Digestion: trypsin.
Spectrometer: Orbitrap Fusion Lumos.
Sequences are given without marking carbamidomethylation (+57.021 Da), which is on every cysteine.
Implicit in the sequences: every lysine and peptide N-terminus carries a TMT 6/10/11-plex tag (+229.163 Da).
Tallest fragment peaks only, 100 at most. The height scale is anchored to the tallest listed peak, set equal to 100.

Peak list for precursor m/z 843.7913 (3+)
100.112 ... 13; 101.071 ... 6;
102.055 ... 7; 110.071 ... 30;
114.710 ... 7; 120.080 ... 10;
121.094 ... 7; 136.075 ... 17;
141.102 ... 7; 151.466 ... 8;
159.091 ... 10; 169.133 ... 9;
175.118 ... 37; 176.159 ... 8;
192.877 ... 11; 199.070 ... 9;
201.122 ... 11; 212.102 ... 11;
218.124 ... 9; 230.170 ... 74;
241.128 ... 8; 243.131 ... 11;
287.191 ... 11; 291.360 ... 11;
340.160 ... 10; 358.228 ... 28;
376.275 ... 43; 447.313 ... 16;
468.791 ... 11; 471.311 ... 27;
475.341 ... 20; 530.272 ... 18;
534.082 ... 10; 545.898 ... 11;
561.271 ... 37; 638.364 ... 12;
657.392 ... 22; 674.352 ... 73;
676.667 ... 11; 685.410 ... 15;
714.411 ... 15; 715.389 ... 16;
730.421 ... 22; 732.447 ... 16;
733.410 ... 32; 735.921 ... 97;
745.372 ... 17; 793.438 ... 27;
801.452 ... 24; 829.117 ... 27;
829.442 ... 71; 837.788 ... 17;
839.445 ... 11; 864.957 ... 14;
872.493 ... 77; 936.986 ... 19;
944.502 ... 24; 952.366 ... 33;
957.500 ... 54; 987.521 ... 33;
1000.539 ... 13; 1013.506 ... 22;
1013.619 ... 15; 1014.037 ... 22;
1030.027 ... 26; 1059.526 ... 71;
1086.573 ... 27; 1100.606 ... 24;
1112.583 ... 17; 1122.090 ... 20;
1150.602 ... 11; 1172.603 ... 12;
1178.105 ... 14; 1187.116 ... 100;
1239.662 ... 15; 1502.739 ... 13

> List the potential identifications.
GALWGTEDITRLDAAGGLQSLR (99%)

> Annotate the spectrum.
{"175.118": "y1", "730.421": "y7", "801.452": "y8", "872.493": "y9", "987.521": "y10", "1100.606": "y11", "735.921": "y14 2+", "793.438": "y15 2+", "936.986": "y18 2+", "1030.027": "y19 2+", "1086.573": "y20 2+", "1122.090": "y21 2+", "287.191": "b1", "358.228": "b2", "471.311": "b3", "657.392": "b4", "714.411": "b5", "944.502": "b7", "1059.526": "b8", "1172.603": "b9", "715.389": "b11 2+", "829.442": "b13 2+", "864.957": "b14 2+", "957.500": "b17 2+", "1014.037": "b18 2+", "1112.583": "b20-H2O 2+", "837.788": "p-H2O 3+", "201.122": "internal SL", "101.071": "Q immonium", "102.055": "E immonium", "159.091": "W immonium", "230.170": "whole tag"}

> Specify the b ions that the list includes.
b1, b2, b3, b4, b5, b7, b8, b9, b11, b13, b14, b17 and b18.

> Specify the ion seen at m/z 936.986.
The peak at m/z 936.986 belongs to y18 2+, i.e. the last 18 residues (GTEDITRLDAAGGLQSLR), charge 2+.

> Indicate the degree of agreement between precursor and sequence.
The deviation from the calculated m/z of 843.7923 is -1.2 ppm.

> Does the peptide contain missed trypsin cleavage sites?
1; cleavage was missed after R11.